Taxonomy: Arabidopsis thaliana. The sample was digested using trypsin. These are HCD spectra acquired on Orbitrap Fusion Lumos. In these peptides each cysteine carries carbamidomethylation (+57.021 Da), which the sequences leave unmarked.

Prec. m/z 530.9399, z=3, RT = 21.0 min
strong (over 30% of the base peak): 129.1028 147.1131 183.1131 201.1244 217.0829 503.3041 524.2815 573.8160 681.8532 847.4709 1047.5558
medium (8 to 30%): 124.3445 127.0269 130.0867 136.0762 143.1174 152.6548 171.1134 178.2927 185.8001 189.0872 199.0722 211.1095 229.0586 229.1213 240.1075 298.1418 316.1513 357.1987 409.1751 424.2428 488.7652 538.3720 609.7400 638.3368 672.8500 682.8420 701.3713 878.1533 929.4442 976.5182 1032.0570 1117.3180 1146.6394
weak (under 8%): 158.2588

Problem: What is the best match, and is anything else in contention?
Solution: EVSEVAESEKPMKK (0.99)

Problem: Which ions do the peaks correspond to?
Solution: 147.1131 = y1 | 503.3041 = y4 | 847.4709 = y7 | 424.2428 = y7^2 | 976.5182 = y8 | 488.7652 = y8^2 | 1047.5558 = y9 | 524.2815 = y9^2 | 573.8160 = y10^2 | 638.3368 = y11^2 | 681.8532 = y12^2 | 229.1213 = b2 | 316.1513 = b3 | 129.1028 = y1-H2O | 130.0867 = y1-NH3 | 672.8500 = y12-H2O^2 | 211.1095 = b2-H2O | 298.1418 = b3-H2O | 201.1244 = a2 | 143.1174 = internal VA-CO | 171.1134 = internal VA | 189.0872 = internal SE-CO | 199.0722 = internal SE-H2O | 217.0829 = internal SE | 357.1987 = internal KPM

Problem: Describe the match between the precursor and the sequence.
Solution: The calculated m/z is 530.9396, so the error is +0.5 ppm.

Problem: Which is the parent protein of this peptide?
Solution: Ribosomal protein L1p/L10e family (T20N10_10, Q9LXT5), residues 353 to 366 (other genes whose proteins hold it: 1).

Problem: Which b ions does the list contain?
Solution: b2 and b3.

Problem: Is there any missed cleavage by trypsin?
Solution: No cut occurred after K13, so the count is 1.